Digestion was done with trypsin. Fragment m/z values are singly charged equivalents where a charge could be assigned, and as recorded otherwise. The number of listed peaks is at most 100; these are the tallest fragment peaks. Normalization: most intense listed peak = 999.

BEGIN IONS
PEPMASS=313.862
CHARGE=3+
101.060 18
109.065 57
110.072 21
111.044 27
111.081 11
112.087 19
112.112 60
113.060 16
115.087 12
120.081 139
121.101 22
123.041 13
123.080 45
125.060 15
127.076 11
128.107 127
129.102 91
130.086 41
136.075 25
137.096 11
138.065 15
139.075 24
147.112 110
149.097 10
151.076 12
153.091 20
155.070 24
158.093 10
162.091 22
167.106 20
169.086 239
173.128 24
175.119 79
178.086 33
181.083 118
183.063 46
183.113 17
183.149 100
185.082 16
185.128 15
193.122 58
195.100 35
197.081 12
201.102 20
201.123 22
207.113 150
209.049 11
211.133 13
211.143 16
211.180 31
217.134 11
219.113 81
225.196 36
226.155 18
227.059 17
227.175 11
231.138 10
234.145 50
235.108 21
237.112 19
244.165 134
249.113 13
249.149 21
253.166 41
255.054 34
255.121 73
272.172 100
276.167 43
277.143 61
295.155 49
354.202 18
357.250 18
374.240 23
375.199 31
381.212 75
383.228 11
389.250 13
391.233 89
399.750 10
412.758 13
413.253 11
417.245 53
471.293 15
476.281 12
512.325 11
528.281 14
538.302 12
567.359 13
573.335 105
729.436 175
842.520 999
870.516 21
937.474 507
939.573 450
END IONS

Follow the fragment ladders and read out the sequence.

Since the precursor at m/z 313.862 has charge 3+, its neutral mass is 938.564 Da.

Stepping through the y ions from the C-terminus, beginning from water plus a proton (19.018):
y1 175.119: +156.101 = R
y2 276.167: +101.048 = T
y3 389.250: +113.083 = L/I
y4 476.281: +87.031 = S
y5 573.335: +97.054 = P
y6 729.436: +156.101 = R
y7 842.520: +113.084 = L/I
Last y -> MH+ (whole peptide): 97.05 = P

The matched sequence, PIRPSITR, has a theoretical mass of 938.566 Da. Caveat: nothing in these steps tells L from I.

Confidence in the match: almost certain
Explained peaks:
| m/z | ion |
|---|---|
| 112.087 | imm(R-17) |
| 158.093 | y1-17 |
| 175.119 | y1 |
| 183.149 | a2 |
| 211.143 | b2 |
| 276.167 | y2 |
| 389.250 | y3 |
| 412.758 | y7-18^2+ |
| 413.253 | y7-17^2+ |
| 476.281 | y4 |
| 573.335 | y5 |
| 729.436 | y6 |
| 842.520 | y7 |
| 939.573 | precursor |